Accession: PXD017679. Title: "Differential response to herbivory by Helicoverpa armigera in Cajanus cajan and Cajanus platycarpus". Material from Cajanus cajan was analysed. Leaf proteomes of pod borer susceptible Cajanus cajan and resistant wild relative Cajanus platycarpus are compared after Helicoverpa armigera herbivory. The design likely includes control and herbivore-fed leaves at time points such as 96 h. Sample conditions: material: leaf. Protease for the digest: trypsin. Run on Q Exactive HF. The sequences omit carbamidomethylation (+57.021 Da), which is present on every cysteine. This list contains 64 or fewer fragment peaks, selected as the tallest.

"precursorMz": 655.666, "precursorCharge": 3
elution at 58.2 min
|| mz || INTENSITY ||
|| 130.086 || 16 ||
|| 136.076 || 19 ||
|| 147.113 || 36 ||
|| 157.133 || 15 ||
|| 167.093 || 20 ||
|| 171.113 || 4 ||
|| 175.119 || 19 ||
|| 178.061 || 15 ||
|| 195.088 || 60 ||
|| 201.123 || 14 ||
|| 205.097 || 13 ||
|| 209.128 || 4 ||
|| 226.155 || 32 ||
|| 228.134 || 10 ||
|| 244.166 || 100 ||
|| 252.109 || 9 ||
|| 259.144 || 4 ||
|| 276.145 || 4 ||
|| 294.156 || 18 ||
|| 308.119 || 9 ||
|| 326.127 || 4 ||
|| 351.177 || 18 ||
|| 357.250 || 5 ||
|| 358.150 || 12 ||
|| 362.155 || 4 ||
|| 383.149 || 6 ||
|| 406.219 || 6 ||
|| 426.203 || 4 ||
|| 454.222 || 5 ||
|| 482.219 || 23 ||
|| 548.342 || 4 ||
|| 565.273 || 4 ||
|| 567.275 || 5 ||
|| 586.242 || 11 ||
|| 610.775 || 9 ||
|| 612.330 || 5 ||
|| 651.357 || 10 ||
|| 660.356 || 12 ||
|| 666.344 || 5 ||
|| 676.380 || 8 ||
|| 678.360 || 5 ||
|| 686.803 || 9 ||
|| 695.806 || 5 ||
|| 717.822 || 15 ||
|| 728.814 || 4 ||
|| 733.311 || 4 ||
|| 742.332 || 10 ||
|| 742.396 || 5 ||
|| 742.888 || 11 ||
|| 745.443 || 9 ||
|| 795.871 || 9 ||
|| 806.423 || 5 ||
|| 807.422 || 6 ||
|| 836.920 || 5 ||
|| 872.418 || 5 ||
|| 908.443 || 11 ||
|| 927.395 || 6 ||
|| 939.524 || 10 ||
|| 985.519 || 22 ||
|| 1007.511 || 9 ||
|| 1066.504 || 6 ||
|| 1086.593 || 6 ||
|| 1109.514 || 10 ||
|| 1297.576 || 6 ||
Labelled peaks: 130.086: y1-NH3 | 136.076: imm. Y | 147.113: y1 | 226.155: y2-H2O | 244.166: y2 | 252.109: int(GHG) | 276.145: b3-H2O | 294.156: b3 | 326.127: int(HGM) | 351.177: b4 | 357.250: y3 | 383.149: int(GHGM) | 454.222: a5 | 482.219: b5 | 610.775: b11²⁺ | 612.330: y11²⁺ | 695.806: b13-H2O²⁺ | 742.332: b7 | 742.396: y13²⁺ | 745.443: y7 | 795.871: b15-H2O²⁺ | 939.524: y9 | 1086.593: y10
First choice: VGHGMPYHFGHSTISLPK [near certain, 99%]
Modified residues: none; Elemental formula: C90H133N25O23S; Calculated mass: 1963.9727 Da; Share of listed intensity explained: 47%; Bond coverage: 10 of 17; From protein: Rieske domain-containing protein (KK1_034286, A0A151RNW1); Residues: 403-420; Species: Cajanus cajan; Order taken from the database: V1-H3, P6-Y7, G10-H11, S12-S15